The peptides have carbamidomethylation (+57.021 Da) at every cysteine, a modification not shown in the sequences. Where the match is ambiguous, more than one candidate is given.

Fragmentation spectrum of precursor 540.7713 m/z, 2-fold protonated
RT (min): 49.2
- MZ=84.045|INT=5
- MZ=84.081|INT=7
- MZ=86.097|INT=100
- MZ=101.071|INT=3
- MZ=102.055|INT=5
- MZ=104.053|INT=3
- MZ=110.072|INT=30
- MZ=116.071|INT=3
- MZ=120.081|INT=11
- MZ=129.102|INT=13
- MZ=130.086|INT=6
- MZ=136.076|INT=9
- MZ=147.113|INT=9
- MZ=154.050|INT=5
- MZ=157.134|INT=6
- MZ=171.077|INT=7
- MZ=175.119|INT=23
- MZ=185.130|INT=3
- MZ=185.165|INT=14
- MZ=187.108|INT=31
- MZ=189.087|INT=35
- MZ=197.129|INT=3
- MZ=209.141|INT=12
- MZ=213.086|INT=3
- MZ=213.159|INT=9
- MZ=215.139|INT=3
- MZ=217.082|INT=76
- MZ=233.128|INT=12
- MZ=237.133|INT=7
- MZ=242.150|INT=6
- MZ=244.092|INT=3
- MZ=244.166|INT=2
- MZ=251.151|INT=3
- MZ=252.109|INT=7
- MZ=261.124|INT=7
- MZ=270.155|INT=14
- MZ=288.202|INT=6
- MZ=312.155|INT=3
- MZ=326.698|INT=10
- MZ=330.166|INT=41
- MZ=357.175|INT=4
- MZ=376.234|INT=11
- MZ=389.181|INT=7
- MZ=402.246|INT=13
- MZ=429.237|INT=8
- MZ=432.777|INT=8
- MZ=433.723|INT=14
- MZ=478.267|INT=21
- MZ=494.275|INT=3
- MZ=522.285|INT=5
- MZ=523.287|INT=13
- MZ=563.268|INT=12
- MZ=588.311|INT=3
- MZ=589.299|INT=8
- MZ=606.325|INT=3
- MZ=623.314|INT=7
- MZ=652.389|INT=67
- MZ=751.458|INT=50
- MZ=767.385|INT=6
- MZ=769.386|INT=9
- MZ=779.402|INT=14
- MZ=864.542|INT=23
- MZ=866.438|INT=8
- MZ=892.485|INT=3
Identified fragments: 187.108 a2, 478.267 y4, 433.723 y7++, 129.102 y1-H2O, 120.081 imm. F, 769.386 y6, 147.113 y1, 136.076 imm. Y, 589.299 y5-NH3, 866.438 y7, 84.081 imm. K-NH3, 130.086 y1-NH3, 84.045 imm. Q-NH3, 101.071 imm. Q, 588.311 y5-H2O, 606.325 y5, 312.155 b3
Peptide call: DVPYQPFSK
Estimated confidence: 0.99
Could also be: none close
PTMs: none
Calculated monoisotopic mass: 1079.5288 Da
Matched intensity: 19%
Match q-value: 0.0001
Protein: Eukaryotic translation initiation factor 3 subunit D-1 (eIF3d1, Q9VCK0)
Order not fixed by the main ion series: D1-V2, P6-S8

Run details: The sample material stems from Drosophila melanogaster. Recorded for this sample: material: flight muscle. The digesting enzyme was trypsin. The spectra come from Q Exactive HF, and fragmentation was by HCD.